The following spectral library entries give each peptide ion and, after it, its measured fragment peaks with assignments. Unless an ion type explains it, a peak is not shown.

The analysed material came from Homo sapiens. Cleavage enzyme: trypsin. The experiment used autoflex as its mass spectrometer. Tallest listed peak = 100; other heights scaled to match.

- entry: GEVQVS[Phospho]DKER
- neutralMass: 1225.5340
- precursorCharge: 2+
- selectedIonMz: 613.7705
564.783;100 (precursor-H3PO4++)
715.370;57 (y6-H3PO4)
843.430;30 (y7-H3PO4)
714.279;18 (y5)
616.297;17 (y5-H3PO4)
813.347;12 (y6)
432.257;10 (y3)
924.388;9 (y7-NH3)
942.498;8 (y8-H3PO4)
471.751;8 (y8-H3PO4++)
941.406;8 (y7)
520.741;7 (y8++)
513.262;7 (b5)
304.160;6 (y2)
414.193;6 (b4)
462.198;5 (b8++)
585.262;5 (y9++)
697.317;4 (b7-H3PO4)
413.206;4 (b8-H3PO4++)
422.211;3 (y7-H3PO4++)
536.276;3 (y9-H3PO4++)
187.073;3 (b2)
286.143;2 (b3)
268.124;2 (b3-H2O)
496.237;2 (b5-NH3)
287.137;2 (y2-NH3)
Confidence: 0.99